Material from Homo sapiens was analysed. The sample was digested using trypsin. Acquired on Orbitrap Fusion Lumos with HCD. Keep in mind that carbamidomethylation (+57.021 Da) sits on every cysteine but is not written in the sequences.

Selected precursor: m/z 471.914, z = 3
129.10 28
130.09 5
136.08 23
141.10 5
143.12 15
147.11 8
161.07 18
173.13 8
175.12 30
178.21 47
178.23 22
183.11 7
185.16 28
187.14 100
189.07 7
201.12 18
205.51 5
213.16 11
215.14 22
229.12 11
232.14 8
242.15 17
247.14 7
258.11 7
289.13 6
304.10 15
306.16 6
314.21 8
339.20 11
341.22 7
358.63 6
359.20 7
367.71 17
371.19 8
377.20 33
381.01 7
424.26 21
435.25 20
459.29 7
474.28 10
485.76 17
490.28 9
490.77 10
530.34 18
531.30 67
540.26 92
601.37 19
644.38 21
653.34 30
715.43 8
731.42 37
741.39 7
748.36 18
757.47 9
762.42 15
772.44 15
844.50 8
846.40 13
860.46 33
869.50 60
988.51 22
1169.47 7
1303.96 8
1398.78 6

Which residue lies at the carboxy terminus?
Arginine (R)

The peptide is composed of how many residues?
12 amino acid residues.

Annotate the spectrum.
869.50 (y7); 175.12 (y1); 435.25 (y7++); 601.37 (y4); 530.34 (y3); 161.07 (a2); 772.44 (y6); 304.10 (b3); 490.77 (y8-NH3++); 715.43 (y5); 189.07 (b2)

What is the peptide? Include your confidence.
GMDLQPGNALK[GG]R
Probability: 99%

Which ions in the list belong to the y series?
y1, y3, y4, y5, y6 and y7.